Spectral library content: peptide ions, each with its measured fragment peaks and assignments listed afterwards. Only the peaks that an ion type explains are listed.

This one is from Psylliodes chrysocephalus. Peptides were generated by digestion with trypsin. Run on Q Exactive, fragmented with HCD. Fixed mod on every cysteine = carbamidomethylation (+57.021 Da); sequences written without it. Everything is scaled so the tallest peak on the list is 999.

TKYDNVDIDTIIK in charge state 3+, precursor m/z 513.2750
{129.102, 999} [y1-H2O+]
{130.086, 410} [y1-NH3+]
{136.076, 705} [Imm-Y]
{147.112, 617} [y1+]
{230.149, 315} [b2+]
{260.197, 535} [y2+]
{330.166, 281} [int(IDT)]
{445.195, 316} [int(DIDT)]
{474.331, 319} [y4+]
{589.357, 736} [y5+]
{605.253, 314} [b5-NH3+]
{622.281, 574} [b5+]
{702.440, 558} [y6+]
{817.467, 882} [y7+]
Match probability: 99%

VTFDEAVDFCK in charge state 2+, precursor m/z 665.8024
{120.081, 999} [Imm-F]
{129.102, 182} [y1-H2O+]
{147.113, 142} [y1+]
{173.128, 977} [a2+]
{183.113, 213} [b2-H2O+]
{201.123, 869} [b2+]
{221.128, 421} [int(TF-CO)]
{235.107, 152} [int(FD-CO)]
{249.123, 185} [int(TF)]
{263.103, 275} [int(FD)]
{307.143, 380} [y2+]
{330.182, 151} [b3-H2O+]
{364.150, 126} [int(TFD)]
{392.143, 120} [int(FDE)]
{454.212, 417} [y3+]
{569.237, 553} [y4+]
{668.307, 363} [y5+]
{739.344, 466} [y6+]
{868.386, 362} [y7+]
{983.415, 682} [y8+]
{1130.482, 703} [y9+]
{1231.520, 193} [y10+]
Match probability: 99%